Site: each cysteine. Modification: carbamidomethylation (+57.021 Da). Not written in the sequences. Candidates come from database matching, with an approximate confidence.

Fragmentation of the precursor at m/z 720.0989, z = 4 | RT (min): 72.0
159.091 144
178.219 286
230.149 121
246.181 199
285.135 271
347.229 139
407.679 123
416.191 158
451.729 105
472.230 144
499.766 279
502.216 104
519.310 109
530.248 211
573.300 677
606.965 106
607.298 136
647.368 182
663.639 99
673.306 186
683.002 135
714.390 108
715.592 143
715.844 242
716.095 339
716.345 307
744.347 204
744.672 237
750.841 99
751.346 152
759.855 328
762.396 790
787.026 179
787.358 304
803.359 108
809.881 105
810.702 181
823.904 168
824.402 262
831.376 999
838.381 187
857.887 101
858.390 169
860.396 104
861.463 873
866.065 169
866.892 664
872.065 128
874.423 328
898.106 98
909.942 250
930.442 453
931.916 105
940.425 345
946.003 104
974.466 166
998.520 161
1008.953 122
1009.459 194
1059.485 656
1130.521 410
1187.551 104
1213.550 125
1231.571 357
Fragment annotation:
y2 +VK	246.181
y3 +T	347.229
y5 +AT	519.310
y6 +Q	647.368
y7 +D	762.396
y8 +V	861.463
y9 +H	998.520
y9^2	499.766
y10^2 +F	573.300
y13^2 +EED	759.855
y14^2 +K	823.904
y15^2 +T	874.423
y16^2 +A	909.942
y16^3	606.965
y17^2 +E	974.466
y18^3 +V	683.002
b3 +WER	472.230
b5 +PF	716.345
b6 +D	831.376
b6^2	416.191
b7 +V	930.442
b8 +E	1059.485
b8^2	530.248
b9 +A	1130.521
b10 +T	1231.571
b14^2	866.892
b15^2 +F	940.425
b16^2 +H	1008.953
b19^3 +VDQ	787.026
b20^3 +A	810.702
y13-NH3^2	751.346
b6-NH3^2	407.679
b10-H2O	1213.550
b14-H2O^2	857.887
b15-NH3^2	931.916
precursor-H2O^4	715.592
precursor-NH3^4	715.844
internal TK	230.149
internal FH	285.135
internal KEED	502.216
W immonium	159.091
y16^3 isotope	607.298
precursor-NH3^4 isotope	716.095
b19^3 isotope	787.358
y14^2 isotope	824.402
b14-H2O^2 isotope	858.390
b16^2 isotope	1009.459
Candidates, best first: {"WERPFDVEATKEEDFHVDQATTVK": 0.99}
Modified residues: none
Elemental formula: C128H189N33O43
Error: +1.7 ppm
Matched intensity: 84%
Bonds covered: 17 of 23
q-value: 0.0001
Precursor neutral mass: 2876.366 Da
Order taken from the database: W1-R3, P4-F5, E12-D14, V23-K24

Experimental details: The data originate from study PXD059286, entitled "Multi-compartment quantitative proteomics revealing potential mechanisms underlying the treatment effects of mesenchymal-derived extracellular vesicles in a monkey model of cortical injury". Sample: Macaca mulatta. The sample: material: depleted plasma; health: cortical injury of primary motor cortex; time: 14 days after injury (before second infusion). The peptides come from proteins digested with trypsin. Instrument used: Orbitrap Fusion Lumos. Fragmentation used: HCD.